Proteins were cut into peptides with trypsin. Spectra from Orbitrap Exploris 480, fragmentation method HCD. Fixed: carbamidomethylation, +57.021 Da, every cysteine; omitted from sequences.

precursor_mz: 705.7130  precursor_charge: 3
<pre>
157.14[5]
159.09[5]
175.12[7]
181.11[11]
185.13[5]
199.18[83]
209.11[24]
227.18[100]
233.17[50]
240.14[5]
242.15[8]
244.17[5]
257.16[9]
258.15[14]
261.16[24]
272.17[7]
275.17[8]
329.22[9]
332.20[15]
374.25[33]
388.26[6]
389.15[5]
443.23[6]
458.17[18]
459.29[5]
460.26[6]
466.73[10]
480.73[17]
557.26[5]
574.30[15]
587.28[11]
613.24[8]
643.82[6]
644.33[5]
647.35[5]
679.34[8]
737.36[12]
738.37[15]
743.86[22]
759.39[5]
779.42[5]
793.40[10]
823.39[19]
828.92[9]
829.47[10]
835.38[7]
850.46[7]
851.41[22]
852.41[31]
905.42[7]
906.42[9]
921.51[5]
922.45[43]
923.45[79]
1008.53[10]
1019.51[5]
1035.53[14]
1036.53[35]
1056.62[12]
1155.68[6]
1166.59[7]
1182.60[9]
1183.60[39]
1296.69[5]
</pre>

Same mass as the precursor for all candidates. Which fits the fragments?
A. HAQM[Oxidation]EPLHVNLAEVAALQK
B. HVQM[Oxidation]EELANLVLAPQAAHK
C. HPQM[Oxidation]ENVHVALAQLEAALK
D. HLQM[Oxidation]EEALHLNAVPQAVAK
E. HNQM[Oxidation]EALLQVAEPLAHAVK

A, peptide HAQM[Oxidation]EPLHVNLAEVAALQK. Ion matches (b and y): 14 for A, 0 for B, 0 for C, 1 for D and 0 for E.

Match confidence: near certain
Ion assignments: {"b2": 209.11, "b13^2": 743.86, "b7": 823.39, "b8^2": 480.73, "y2-NH3": 258.15, "y10": 1056.62, "b10^2": 587.28, "a2": 181.11, "b14^2": 793.40, "b15^2": 828.92, "y2-H2O": 257.16, "y2": 275.17, "b12^2": 679.34, "b5": 613.24, "b11^2": 643.82, "y3": 388.26, "y11": 1155.68, "b7-CH4SO": 759.39}
Probable second peptide in the scan: ILFIANYNQNAK, charge 2, m/z 704.89; its peaks: b2 227.18, y3 332.20, b3 374.25, y4 460.26, y6 737.36, y7 851.41, y8 922.45, y9 1035.53, y10 1182.60